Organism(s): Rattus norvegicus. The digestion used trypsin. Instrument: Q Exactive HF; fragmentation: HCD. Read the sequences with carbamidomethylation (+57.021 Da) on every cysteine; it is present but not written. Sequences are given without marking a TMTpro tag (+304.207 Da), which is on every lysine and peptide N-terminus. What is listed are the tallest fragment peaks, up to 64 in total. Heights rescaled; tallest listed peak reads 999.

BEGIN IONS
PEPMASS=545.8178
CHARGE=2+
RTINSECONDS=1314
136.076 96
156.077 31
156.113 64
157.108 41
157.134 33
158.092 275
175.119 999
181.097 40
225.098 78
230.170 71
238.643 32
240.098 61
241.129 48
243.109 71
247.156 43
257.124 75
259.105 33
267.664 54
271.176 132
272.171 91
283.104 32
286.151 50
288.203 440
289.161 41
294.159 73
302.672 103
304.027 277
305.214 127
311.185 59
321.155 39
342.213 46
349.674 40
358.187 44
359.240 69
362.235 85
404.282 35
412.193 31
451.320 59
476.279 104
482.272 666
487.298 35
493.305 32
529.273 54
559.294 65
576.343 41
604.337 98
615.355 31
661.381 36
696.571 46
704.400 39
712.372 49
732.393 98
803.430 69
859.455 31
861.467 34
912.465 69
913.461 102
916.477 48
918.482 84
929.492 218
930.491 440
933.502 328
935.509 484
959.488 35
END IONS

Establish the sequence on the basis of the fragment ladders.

The precursor at m/z 545.8178 with charge 2+ has a neutral mass of 1089.621 Da.

y series, read from the C-terminus, starting from water plus a proton (19.018):
y1 175.119: +156.101 = R
y2 288.203: +113.084 = L/I
y3 359.240: +71.037 = A
y4 487.298: +128.058 = Q
y5 615.355: +128.057 = Q
The whole peptide (MH+) lies 475.27 above the last y ion, matching maybe G + N, after taking off the terminal +304.21; order not shown

b ions in order from the N-terminus, measured from a proton (1.007):
b1 362.235: +361.228 = G with the terminal +304.21
b2 476.279: +114.044 = N
b3 604.337: +128.058 = Q
b4 732.393: +128.056 = Q
b5 803.430: +71.037 = A
The gap from the last b ion to the whole peptide (MH+, less water) is 269.19, which corresponds to maybe L/I + R; order not shown

Calculated mass 1089.622 Da; matched peptide GNQQALR. The steps do not tell L from I, so the letters chosen there are not shown by the ladders.

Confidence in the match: secure, 99%
Ions assigned: 157.108 -> y1-H2O+; 158.092 -> y1-NH3+; 175.119 -> y1+; 271.176 -> y2-NH3+; 288.203 -> y2+; 305.214 -> tag ion; 342.213 -> y3-NH3+; 359.240 -> y3+; 362.235 -> b1+; 476.279 -> b2+; 487.298 -> y4+; 576.343 -> a3+; 604.337 -> b3+; 615.355 -> y5+; 704.400 -> a4+; 712.372 -> y6-NH3+; 732.393 -> b4+; 803.430 -> b5+